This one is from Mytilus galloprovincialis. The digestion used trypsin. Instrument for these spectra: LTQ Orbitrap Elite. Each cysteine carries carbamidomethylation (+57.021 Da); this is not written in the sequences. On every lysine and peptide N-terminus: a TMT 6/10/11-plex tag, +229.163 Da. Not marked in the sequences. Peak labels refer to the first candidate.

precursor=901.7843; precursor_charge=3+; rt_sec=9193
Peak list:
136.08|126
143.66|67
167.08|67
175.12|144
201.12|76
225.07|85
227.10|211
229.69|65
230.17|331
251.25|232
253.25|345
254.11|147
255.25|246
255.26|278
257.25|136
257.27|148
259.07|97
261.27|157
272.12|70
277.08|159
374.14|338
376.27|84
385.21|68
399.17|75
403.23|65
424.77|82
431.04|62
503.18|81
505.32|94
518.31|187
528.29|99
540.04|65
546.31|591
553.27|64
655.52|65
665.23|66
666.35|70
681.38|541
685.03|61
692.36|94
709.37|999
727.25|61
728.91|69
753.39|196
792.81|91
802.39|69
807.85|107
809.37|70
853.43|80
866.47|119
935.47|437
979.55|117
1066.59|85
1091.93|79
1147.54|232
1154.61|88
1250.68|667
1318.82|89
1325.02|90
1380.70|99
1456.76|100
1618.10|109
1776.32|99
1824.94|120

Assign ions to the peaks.
175.12 is y1, 553.27 is y4, 666.35 is y5, 753.39 is y6, 866.47 is y7, 979.55 is y8, 1066.59 is y9, 1250.68 is y11, 546.31 is b4, 709.37 is b5, 935.47 is b7, 528.29 is b4-H2O, 1147.54 is b9-CH4SO, 518.31 is a4, 681.38 is a5, 254.11 is int PSS-H2O, 272.12 is int PSS, 374.14 is int PEM[Oxidation], 385.21 is int PSSL, 503.18 is int PEM[Oxidation]E, 136.08 is immonium Y, 230.17 is cleaved tag

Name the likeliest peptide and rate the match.
GTGTYPEM[Oxidation]EIEPSSLLSLSYQR, probability 99%